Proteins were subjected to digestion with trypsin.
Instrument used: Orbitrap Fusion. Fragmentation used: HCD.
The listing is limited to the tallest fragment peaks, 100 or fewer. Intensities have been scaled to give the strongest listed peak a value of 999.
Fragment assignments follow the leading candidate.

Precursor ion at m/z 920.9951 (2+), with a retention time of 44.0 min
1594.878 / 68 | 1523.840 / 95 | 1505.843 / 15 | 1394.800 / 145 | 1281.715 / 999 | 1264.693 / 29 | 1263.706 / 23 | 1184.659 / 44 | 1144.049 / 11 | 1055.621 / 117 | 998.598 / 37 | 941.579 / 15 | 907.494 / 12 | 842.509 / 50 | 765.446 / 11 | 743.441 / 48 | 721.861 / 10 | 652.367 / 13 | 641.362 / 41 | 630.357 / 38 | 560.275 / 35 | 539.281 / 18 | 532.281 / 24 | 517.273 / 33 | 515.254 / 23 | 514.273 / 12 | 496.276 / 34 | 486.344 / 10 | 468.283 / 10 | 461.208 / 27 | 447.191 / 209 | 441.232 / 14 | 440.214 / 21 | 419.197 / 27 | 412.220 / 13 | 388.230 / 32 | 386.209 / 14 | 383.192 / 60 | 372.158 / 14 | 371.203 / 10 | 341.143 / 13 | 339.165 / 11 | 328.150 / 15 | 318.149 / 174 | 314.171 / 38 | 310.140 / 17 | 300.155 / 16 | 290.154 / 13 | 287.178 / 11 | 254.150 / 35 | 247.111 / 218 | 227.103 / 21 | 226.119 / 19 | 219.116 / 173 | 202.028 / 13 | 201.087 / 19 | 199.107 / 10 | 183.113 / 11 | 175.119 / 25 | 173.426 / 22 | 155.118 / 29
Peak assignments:
175.119,y1 +R
388.230,y3 +NV
517.273,y4 +E
630.357,y5 +L
743.441,y6 +L
1523.840,y14
1594.878,y15 +A
247.111,b2 +M(+15.99)V
318.149,b3 +A
371.203,y3-NH3
1505.843,y14-H2O
183.113,b2-CH4SO
254.150,b3-CH4SO
219.116,a2
290.154,a3
300.155,int. ADL
341.143,int. PEGG
440.214,int. PEGGV
Sequences that fit:
* M(+15.99)VADLPEGGVLLLENVR, 90%
Error: -0.4 ppm
Matched intensity: 31%
Backbone bonds with an ion: 7 of 16
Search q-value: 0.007
Residues the ladder does not order: M1-V2, D4-L11, N15-V16